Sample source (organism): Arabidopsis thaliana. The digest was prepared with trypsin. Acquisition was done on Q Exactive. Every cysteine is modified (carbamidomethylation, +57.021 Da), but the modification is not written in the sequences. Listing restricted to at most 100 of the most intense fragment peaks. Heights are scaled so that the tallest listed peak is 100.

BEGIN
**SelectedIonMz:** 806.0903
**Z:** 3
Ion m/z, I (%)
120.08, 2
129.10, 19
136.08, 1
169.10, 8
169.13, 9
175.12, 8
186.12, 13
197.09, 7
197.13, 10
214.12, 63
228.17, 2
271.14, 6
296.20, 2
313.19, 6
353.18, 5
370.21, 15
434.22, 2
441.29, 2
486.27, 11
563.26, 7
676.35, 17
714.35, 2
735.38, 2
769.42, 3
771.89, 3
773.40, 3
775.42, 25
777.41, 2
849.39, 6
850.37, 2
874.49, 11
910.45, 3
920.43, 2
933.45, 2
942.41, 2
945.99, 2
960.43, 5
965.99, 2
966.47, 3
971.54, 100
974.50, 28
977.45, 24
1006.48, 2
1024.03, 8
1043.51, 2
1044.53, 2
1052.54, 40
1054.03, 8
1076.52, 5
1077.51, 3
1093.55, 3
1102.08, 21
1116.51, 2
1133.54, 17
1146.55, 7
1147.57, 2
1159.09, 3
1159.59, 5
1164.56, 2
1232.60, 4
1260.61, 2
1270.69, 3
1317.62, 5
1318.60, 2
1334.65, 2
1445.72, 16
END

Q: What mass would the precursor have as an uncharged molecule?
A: First m/z − 1.00728, then × 3: 2415.249 Da.

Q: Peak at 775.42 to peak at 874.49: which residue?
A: For a gap of 99.07, the match is valine (V), with residue mass 99.07.

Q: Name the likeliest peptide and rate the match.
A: VNVGVGAYRDDNGKPVVLECVR
Confidence in the match: confident

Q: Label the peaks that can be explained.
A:
| m/z | ion |
|---|---|
| 175.12 | y1 +R |
| 434.22 | y3 +CV |
| 563.26 | y4 +E |
| 676.35 | y5 +L |
| 775.42 | y6 +V |
| 874.49 | y7 +V |
| 971.54 | y8 +P |
| 486.27 | y8(2+) |
| 1270.69 | y11 +NGK |
| 910.45 | y15(2+) |
| 945.99 | y16(2+) +A |
| 974.50 | y17(2+) +G |
| 1024.03 | y18(2+) +V |
| 1052.54 | y19(2+) +G |
| 1102.08 | y20(2+) +V |
| 1159.09 | y21(2+) +N |
| 214.12 | b2 +VN |
| 313.19 | b3 +V |
| 370.21 | b4 +G |
| 1146.55 | b11 |
| 1260.61 | b12 +N |
| 1317.62 | b13 +G |
| 1445.72 | b14 +K |
| 771.89 | b15(2+) +P |
| 965.99 | y17-NH3(2+) |
| 1043.51 | y19-H2O(2+) |
| 1093.55 | y20-NH3(2+) |
| 197.09 | b2-NH3 |
| 353.18 | b4-NH3 |
| 714.35 | b14-H2O(2+) |
| 186.12 | a2 |
| 169.13 | internal PV-CO |
| 197.13 | internal PV |
| 271.14 | internal NVG |
| 296.20 | internal PVV |
| 136.08 | imm. Y |
| 1159.59 | y21(2+) isotope |